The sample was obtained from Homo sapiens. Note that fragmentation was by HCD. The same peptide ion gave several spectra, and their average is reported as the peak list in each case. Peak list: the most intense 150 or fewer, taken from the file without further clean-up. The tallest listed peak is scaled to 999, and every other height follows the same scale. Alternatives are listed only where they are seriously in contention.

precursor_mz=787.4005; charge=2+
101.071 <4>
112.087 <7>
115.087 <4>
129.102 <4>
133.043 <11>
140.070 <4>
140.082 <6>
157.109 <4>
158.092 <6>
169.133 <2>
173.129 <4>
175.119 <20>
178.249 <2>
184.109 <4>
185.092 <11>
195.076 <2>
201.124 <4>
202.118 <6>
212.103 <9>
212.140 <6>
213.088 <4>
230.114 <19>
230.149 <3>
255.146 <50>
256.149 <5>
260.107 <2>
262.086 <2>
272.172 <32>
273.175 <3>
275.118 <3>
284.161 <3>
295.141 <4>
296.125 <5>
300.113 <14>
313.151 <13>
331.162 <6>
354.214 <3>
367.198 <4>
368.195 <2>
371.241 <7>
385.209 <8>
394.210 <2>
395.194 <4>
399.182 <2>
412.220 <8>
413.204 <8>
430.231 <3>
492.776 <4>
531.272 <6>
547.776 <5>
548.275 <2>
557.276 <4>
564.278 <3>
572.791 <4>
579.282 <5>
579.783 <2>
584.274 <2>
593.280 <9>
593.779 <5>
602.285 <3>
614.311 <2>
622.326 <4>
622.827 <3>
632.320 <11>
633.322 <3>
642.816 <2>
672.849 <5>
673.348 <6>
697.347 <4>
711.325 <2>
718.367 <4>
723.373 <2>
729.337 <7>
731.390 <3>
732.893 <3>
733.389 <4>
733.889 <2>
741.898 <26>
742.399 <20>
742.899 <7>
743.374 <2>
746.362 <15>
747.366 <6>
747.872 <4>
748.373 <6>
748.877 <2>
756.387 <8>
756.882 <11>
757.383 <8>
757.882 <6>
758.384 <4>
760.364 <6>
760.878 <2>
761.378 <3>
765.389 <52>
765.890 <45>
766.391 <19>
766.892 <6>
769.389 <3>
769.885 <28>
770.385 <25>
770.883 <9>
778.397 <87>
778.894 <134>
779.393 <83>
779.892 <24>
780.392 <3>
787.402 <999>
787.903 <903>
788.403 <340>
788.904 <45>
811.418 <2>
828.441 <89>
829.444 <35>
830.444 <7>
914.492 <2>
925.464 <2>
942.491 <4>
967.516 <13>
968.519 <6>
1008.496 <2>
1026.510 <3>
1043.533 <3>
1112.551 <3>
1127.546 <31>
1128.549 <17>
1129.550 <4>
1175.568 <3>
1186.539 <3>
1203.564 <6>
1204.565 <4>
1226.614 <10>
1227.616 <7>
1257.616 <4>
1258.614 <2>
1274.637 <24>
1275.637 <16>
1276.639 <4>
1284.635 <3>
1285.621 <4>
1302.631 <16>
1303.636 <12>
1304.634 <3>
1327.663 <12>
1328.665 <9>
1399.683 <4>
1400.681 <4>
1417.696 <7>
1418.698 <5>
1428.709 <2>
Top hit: QTTVC(+57.02)RPVTC(+57.02)VPR, 99%
Monoisotopic mass: 1572.7865 Da
Bonds covered: 12 of 12
Peak labels: a1 101.07; imm(R-17) 112.09; imm(C(cam)) 133.04; y1-18 157.11; y1-17 158.09; TV-28 internal 173.13; y1 175.12; TV internal 201.12; a2 202.12; b2-18 212.10; b2-17 213.09; b2 230.11; y2-17 255.15; y2-17 13C 256.15; VC(+57.02) internal 260.11; TC(+57.02) internal 262.09; y2 272.17; y2 13C 273.18; b3-18 313.15; b3 331.16; y3-17 354.21; y3 371.24; b4-18 412.22; b4-17 413.20; b4 430.23; y8^2 492.78; y4 531.27; PVTC(+57.02)V internal 557.28; y9-17^2 564.28; y9^2 572.79; b10-18^2 593.28; b10-18^2 13C 593.78; b10^2 602.29; y5-18 614.31; y10^2 622.33; y10^2 13C 622.83; y5 632.32; y5 13C 633.32; b11-18^2 642.82; y11^2 672.85; y11^2 13C 673.35; a6 718.37; y12^2 723.37; b6-17 729.34; y6 731.39; b6 746.36; b6 13C 747.37; parent-18^2 778.40; parent-17^2 778.89; parent-17^2 13C 779.39; parent-17^2 13C2 779.89; parent-17^2 13C3 780.39; parent^2 787.40; parent^2 13C 787.90; parent^2 13C2 788.40; parent^2 13C3 788.90; y7-17 811.42; y7 828.44; y7 13C 829.44; y7 13C2 830.44; a8 914.49; b8-17 925.46; b8 942.49; y8-17 967.52; y8-17 13C 968.52; b9-17 1026.51; b9 1043.53; y9-17 1127.55; y9-17 13C 1128.55; y9-17 13C2 1129.55; a10 1175.57; b10-17 1186.54; b10 1203.56; b10 13C 1204.57; y10-17 1226.61; y10-17 13C 1227.62; a11 1274.64; a11 13C 1275.64; a11 13C2 1276.64; b11 1302.63; b11 13C 1303.64; b11 13C2 1304.63; y11-17 1327.66; y11-17 13C 1328.67; b12 1399.68; b12 13C 1400.68; y12-17 1428.71